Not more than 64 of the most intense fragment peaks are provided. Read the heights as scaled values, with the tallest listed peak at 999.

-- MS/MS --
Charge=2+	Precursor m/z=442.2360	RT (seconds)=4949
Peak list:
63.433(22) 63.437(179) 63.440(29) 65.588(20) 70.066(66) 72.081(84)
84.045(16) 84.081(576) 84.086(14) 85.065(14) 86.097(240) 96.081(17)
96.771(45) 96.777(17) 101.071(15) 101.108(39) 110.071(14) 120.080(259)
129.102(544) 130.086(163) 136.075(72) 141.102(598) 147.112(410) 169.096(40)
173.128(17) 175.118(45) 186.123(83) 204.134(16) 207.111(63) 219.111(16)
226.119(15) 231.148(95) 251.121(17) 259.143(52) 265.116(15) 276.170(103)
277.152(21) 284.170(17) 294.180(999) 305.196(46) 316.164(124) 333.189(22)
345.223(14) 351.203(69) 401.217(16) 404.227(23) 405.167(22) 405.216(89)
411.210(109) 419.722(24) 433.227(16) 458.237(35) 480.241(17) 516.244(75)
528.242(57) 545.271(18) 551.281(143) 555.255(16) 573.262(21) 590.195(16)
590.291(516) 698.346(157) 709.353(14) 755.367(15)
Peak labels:
y1 147.112
y2 294.180
y4 480.241
y5 551.281
y6 698.346
b1 186.123
b2 333.189
b3 404.227
b5 590.291
y1-H2O 129.102
y1-NH3 130.086
y2-H2O 276.170
y2-NH3 277.152
b2-NH3 316.164
b4-NH3 458.237
b5-NH3 573.262
a2 305.196
p-H2O^2 433.227
int. FA 219.111
immonium K-NH3 84.081
immonium K 101.108
immonium F 120.080
Putative peptide: (cam)-KFAADFK [50%] / K(cam)FAADFK [40%]
The site of the modification is ambiguous.
Measured neutral mass: 882.457 Da

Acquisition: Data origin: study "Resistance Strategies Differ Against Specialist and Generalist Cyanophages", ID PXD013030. Sample details: organism: Synechococcus; treatment: cyanophage infection. The peptides come from proteins digested with trypsin. Mass spectrometer: Q Exactive. Fragmentation method: HCD.